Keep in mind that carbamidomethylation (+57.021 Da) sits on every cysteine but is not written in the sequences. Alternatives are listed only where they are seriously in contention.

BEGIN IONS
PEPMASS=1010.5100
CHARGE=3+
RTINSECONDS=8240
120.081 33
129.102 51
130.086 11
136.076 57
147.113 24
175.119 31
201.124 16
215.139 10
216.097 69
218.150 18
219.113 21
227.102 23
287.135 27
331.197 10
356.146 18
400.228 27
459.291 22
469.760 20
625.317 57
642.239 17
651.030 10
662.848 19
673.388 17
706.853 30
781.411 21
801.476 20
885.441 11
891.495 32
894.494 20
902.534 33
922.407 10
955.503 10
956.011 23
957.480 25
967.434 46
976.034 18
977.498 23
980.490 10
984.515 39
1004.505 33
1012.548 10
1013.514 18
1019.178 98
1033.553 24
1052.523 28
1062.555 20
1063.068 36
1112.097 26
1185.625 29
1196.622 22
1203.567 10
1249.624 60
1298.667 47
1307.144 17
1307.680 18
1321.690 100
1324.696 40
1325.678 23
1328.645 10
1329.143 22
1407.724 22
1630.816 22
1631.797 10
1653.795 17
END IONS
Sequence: TNAENEFVTIKKDVDGAYMTKVDLQAK picked at isotope +1
Match confidence: low
Also possible: TNAEN(+0.98)EFVTIKKDVDGAYMTKVDLQAK - low
A deamidated peptide is hard to tell from a heavier isotope of the unmodified one.
Protein: Keratin, type II cytoskeletal 1 (KRT1, P04264)
Taxon: Homo sapiens
Assigned peaks for the first candidate: y1 = 147.113, y2 = 218.150, y4 = 459.291, y6 = 673.388, y7 = 801.476, y8 = 902.534, y9 = 1033.553, y10 = 1196.622, y12 = 1324.696, y12²⁺ = 662.848, y15 = 1653.795, y17²⁺ = 955.503, y19²⁺ = 1062.555, y20²⁺ = 1112.097, y21²⁺ = 1185.625, b2 = 216.097, b3 = 287.135, y1-H2O = 129.102, y1-NH3 = 130.086, y2-NH3 = 201.124, y12-NH3 = 1307.680, y23-NH3²⁺ = 1298.667, b6-NH3 = 642.239, precursor-NH3³⁺ = 1004.505, F immonium = 120.081, Y immonium = 136.076, y17²⁺ isotope = 956.011

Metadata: The sample originates from Homo sapiens. Peptides were generated by digestion with trypsin. MS/MS fragmentation: HCD.